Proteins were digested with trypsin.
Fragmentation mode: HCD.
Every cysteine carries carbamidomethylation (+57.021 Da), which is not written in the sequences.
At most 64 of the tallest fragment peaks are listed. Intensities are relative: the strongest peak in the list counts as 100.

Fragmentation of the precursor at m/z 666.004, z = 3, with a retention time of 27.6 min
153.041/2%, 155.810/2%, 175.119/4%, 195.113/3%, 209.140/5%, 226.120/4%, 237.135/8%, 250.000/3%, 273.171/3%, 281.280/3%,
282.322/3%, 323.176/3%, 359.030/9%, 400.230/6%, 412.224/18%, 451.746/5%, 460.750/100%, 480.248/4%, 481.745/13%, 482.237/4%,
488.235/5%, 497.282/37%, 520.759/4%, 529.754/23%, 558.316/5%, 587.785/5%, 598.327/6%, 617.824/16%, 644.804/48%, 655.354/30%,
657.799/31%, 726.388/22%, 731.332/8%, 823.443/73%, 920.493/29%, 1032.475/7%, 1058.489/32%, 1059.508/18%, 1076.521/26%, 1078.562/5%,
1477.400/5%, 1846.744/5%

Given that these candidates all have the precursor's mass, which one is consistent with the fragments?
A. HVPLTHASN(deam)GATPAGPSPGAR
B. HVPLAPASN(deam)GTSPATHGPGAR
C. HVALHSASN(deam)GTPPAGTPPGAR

C; HVALHSASN(deam)GTPPAGTPPGAR.

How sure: near certain, 99%
What each peak is: 175.119 = y1 | 195.113 = int PP | 209.140 = a2 | 226.120 = int PAG | 237.135 = b2 | 323.176 = b6++ | 400.230 = y4 | 412.224 = y9++ | 451.746 = y10-H2O++ | 460.750 = y10++ | 488.235 = b10++ | 497.282 = y5 | 529.754 = b11-H2O++ | 558.316 = b5 | 598.327 = y6 | 655.354 = y7 | 726.388 = y8 | 823.443 = y9 | 920.493 = y10 | 1058.489 = b11-H2O | 1076.521 = b11 | 1078.562 = y12